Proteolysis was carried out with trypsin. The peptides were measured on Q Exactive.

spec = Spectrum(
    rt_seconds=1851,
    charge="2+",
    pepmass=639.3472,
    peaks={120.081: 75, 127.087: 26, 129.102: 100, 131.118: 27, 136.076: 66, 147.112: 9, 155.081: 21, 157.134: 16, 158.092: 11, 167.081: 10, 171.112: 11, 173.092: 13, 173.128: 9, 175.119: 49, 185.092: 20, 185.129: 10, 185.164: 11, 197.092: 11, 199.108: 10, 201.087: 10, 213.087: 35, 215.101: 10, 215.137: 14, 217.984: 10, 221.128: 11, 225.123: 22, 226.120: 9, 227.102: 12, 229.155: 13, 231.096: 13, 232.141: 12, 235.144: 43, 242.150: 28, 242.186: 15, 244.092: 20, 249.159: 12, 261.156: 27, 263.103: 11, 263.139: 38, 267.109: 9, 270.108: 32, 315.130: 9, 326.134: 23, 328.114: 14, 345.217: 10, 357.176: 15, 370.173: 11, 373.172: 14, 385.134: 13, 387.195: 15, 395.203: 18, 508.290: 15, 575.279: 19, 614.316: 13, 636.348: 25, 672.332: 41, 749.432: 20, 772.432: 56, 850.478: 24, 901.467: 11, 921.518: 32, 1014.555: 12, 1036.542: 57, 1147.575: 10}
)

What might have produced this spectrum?
IQDATIQLYGR - firm

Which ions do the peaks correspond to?
175.119	y1
232.141	y2
395.203	y3
508.290	y4
636.348	y5
749.432	y6
850.478	y7
921.518	y8
1036.542	y9
242.150	b2
357.176	b3
158.092	y1-NH3
1147.575	y10-NH3
225.123	b2-NH3
315.130	internal QDA
136.076	immonium Y

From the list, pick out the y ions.
y1, y2, y3, y4, y5, y6, y7, y8 and y9.